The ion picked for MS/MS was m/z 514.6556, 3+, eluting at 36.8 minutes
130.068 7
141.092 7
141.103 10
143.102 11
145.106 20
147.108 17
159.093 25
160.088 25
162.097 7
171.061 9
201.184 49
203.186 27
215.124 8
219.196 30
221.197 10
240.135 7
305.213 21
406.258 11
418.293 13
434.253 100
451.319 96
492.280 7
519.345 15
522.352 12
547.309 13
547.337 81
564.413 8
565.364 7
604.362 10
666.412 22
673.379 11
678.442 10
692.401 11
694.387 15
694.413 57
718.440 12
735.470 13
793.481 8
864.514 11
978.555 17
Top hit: [iTRAQ8plex]-IFLDANIK[iTRAQ8plex]
Est. probability: 70%
Alternative assignments: [iTRAQ8plex]-ILFDNAIK[iTRAQ8plex] - 30%
The evidence is split between these peptides.
Precursor neutral mass: 1540.945 Da
Identified fragments (first sequence): 451.319: y1, 305.213: intact tag, 978.555: b6, 418.293: b1, 864.514: b5, 678.442: b3, 793.481: b4, 564.413: y2, 565.364: b2

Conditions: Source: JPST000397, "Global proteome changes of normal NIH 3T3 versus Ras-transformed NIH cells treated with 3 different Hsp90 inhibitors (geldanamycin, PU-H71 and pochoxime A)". organism=Mus musculus. Conditions of this sample: material: cultured fibroblast cells; time: 24 h treatment; medium: DMEM with 10% fetal bovine serum; mixed in run: normal NIH-3T3 and Ras-transformed NIH-3T3 cells treated with vehicle (DMSO), geldanamycin, PU-H71 or pochoxime A. Digestion was done with trypsin. What were the spectra measured on? TripleTOF 5600.